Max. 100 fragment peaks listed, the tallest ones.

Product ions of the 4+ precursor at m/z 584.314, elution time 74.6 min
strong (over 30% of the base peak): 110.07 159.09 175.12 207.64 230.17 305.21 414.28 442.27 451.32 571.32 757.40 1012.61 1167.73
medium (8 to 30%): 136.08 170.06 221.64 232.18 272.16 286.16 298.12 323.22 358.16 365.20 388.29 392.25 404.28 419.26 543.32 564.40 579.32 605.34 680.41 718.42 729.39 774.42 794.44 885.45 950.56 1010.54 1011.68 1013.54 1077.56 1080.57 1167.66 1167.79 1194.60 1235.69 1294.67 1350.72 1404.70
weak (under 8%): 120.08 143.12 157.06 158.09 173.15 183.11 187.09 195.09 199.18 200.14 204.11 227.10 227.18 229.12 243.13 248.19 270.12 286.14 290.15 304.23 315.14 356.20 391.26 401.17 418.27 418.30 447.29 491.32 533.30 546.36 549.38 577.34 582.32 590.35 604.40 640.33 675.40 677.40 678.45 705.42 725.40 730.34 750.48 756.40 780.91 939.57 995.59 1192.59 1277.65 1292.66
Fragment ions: b1 = 442.27, W immonium = 159.09, b2 = 571.32, tag ion = 305.21, y1 = 175.12, b3 = 757.40, a1 = 414.28, H immonium = 110.07, y8 = 1235.69, b4 = 885.45, b13++ = 1080.57, b1++ = 221.64, y9 = 1350.72, b2++ = 286.16, y5 = 950.56, a2 = 543.32, a3 = 729.39, internal-N(+0.98)GLD = 401.17, y4++ = 418.27, y1-NH3 = 158.09, y10++ = 725.40, y11-NH3++ = 780.91, internal-N(+0.98)GL = 286.14, y6++ = 533.30, internal-WQ = 315.14, internal-LD = 229.12, y2 = 290.15, y3-NH3 = 705.42
Ranking: {"(+304.21)-HEWQVN(+0.98)GLDDIK(+304.21)DR": 0.99}
Calculated monoisotopic mass: 2333.2261 Da
Explained intensity: 46%

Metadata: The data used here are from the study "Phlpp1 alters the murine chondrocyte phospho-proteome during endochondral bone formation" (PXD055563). The material is from Mus musculus. Sample conditions: material: chondrocytes; extract: total protein (unenriched); fraction: 08. Cleavage enzyme: trypsin. The spectra were recorded on Orbitrap Fusion Lumos.